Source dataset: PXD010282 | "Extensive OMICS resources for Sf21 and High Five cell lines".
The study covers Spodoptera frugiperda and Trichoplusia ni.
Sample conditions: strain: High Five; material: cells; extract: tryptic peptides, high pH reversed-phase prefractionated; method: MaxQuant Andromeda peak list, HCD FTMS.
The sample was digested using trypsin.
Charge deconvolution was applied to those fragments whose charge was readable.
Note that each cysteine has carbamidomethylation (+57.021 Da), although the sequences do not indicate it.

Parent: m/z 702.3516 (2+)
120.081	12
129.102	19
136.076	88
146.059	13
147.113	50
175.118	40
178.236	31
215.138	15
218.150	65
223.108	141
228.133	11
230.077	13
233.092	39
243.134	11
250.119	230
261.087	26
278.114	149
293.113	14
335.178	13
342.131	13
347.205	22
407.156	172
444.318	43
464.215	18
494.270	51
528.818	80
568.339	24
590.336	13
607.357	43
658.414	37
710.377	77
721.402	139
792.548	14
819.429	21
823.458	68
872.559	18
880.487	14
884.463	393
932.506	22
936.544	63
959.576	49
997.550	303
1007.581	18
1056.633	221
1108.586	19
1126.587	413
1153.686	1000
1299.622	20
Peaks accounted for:
120.081  F immonium
136.076  Y immonium
175.118  y(1)
215.138  internal EI-CO
228.133  internal NL
243.134  internal EI
250.119  a(2)
261.087  b(2)-NH3
278.114  b(2)
293.113  internal YE
347.205  y(3)
407.156  b(3)
494.270  y(4)
590.336  y(5)-NH3
607.357  y(5)
721.402  y(6)
884.463  y(7)
997.550  y(8)
1108.586  y(9)-H2O
1126.587  y(9)
Best match: NYEIYNLFATR
Reliability: confident, 99%
Not ruled out: none
Theoretical neutral mass: 1402.6881 Da | Error: +0.4 ppm | Bond coverage: 8 of 10 | Source protein: Uncharacterized protein LOC113505805 isoform X1 (LOC113505805, A0A7E5WUC8) | Residues: 356-366 | Taxon: Trichoplusia ni | Neutral mass: 1402.689 Da | Order not fixed by the main ion series: N1-Y2, A9-T10